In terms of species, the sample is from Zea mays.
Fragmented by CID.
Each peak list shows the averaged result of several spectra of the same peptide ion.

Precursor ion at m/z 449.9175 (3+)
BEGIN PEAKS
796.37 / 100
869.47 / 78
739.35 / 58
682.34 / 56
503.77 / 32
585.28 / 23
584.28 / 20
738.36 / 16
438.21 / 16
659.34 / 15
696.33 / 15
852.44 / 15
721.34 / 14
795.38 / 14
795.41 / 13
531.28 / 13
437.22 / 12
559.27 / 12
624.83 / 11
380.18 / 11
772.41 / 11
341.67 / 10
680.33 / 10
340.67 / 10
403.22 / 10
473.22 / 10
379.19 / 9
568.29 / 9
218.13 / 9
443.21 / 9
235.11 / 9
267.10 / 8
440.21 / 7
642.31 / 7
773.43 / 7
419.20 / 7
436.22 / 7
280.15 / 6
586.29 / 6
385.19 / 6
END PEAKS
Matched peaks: y(3) +LDR 403.22, y(4) +Q 531.28, y(5) +Q 659.34, y(6) +I 772.41, y(7) +P 869.47, y(8)(2+) +H 503.77, y(9)(2+) +E 568.29, y(9)(3+) 379.19, y(10)(2+) +L 624.83, y(5)-NH3 642.31, y(7)-NH3 852.44, y(9)-H2O(2+) 559.27, int(LEH) 380.18, y(6) M+1 773.43
Candidates, best first:
* VLEHPIQQLDR - high, 99%